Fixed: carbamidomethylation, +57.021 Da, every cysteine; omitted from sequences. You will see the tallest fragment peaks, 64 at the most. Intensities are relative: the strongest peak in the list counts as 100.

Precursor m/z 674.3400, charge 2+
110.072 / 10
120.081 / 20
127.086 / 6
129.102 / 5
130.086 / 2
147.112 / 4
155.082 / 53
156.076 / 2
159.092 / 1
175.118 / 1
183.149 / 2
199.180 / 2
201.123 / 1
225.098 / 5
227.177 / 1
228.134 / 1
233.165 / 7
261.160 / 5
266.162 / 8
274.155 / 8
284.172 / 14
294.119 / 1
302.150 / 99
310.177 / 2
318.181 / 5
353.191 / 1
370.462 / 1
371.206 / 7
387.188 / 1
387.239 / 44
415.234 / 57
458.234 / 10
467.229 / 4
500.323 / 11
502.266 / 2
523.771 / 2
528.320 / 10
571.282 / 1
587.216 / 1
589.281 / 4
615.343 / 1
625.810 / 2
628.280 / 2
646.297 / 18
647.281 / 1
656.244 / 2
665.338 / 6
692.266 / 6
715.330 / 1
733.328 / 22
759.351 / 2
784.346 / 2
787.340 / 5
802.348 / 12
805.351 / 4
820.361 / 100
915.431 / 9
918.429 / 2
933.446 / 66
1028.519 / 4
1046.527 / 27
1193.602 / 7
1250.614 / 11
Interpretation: PGFLISSGMSSHK (high)
Mods: none | Molecular formula: C59H94N16O18S | Precursor mass error: +0.1 ppm | Backbone bonds with an ion: 12 of 12 | Protein's organism: Homo sapiens | Residues the ladder does not order: none
Identified fragments: 820.361 (y(8)); 302.150 (b(3)); 933.446 (y(9)); 415.234 (b(4)); 155.082 (b(2)); 387.239 (a(4)); 1046.527 (y(10)); 733.328 (y(7)); 120.081 (imm. F); 646.297 (y(6)); 284.172 (y(2)); 802.348 (y(8)-H2O); 1250.614 (y(12)); 500.323 (a(5)); 110.072 (imm. H); 528.320 (b(5)); 458.234 (y(4)); 915.431 (y(9)-H2O); 274.155 (a(3)); 266.162 (y(2)-H2O); 1193.602 (y(11)); 371.206 (y(3)); 233.165 (internal-FL-CO); 127.086 (a(2)); 665.338 (prec-H2O(2+)); 225.098 (internal-SH); 318.181 (internal-GFL); 129.102 (y(1)-H2O); 261.160 (internal-FL); 589.281 (y(5)); 1028.519 (y(10)-H2O); 467.229 (y(9)(2+)); 147.112 (y(1)); 625.810 (y(12)(2+)); 628.280 (y(6)-H2O); 523.771 (y(10)(2+)); 199.180 (internal-LI-CO); 130.086 (y(1)-NH3); 615.343 (b(6)); 201.123 (internal-IS); 715.330 (y(7)-H2O); 353.191 (y(3)-H2O); 227.177 (internal-LI)

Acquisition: Species sampled: Homo sapiens. Ion dissociation was performed by HCD.